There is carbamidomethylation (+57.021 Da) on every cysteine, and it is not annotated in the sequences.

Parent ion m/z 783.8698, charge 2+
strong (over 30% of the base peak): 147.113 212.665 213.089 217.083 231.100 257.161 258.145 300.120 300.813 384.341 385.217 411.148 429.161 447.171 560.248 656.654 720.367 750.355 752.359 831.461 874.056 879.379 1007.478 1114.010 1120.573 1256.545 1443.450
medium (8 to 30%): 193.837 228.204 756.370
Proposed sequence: ETSELKEAM(+15.99)EQQK
How sure: 99%
Other possibilities: none
Modifications: oxidation on M9 | Formula: C63H107N17O27S | Calculated monoisotopic mass: 1565.7243 Da | Precursor error: +0.5 ppm | Cleavages seen: 6 of 12 | Protein: Ribosome-binding protein 1 (Rrbp1, F1M853) | Protein positions: 1049-1061 | Organism: Rattus norvegicus | Measured neutral mass: 1565.725 Da | Stretches of unproven order: E1-T2, S3-E4, A8-Q12
Assigned peaks:
  147.113 y1
  213.089 b2-H2O
  217.083 SE internal
  231.100 b2
  257.161 y2-H2O
  258.145 y2-NH3
  300.120 b3-H2O
  385.217 y3-H2O
  429.161 b4-H2O
  447.171 b4
  560.248 b5
  750.355 y6
  879.379 y7
  1007.478 y8
  1120.573 y9

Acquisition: Source organism: Rattus norvegicus. Recorded for this sample: strain: Sprague-Dawley; material: liver; treatment: none (standard diet alone); dose: 0 mg/kg body weight; medium: standard diet; time: 12 weeks. The sample was digested using trypsin. Instrument: Q Exactive (fragmentation by HCD).